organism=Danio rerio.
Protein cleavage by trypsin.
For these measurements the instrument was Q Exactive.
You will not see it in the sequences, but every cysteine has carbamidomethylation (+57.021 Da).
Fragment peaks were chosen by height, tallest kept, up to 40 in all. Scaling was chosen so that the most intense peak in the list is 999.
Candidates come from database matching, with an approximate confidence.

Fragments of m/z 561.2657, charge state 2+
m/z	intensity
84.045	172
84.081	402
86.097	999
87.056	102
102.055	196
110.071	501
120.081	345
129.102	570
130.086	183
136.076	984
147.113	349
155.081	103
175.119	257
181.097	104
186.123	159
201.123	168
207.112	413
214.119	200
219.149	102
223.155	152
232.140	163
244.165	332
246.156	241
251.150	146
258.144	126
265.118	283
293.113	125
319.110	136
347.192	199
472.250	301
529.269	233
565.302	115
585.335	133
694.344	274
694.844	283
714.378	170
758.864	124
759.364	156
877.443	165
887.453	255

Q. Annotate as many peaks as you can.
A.
- y1, 175.12
- y2, 246.16
- y4, 472.25
- y5, 585.34
- y6, 714.38
- y7, 877.44
- b2-CH4SO, 181.10
- p-CH4SO++, 529.27
- immonium E-H2O, 84.05
- immonium L/I, 86.10
- immonium E, 102.06
- immonium Y, 136.08

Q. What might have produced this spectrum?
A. M[Oxidation]PYEIPEAR
Certainty: 90%
Alternatives: -

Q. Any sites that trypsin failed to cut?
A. None were missed.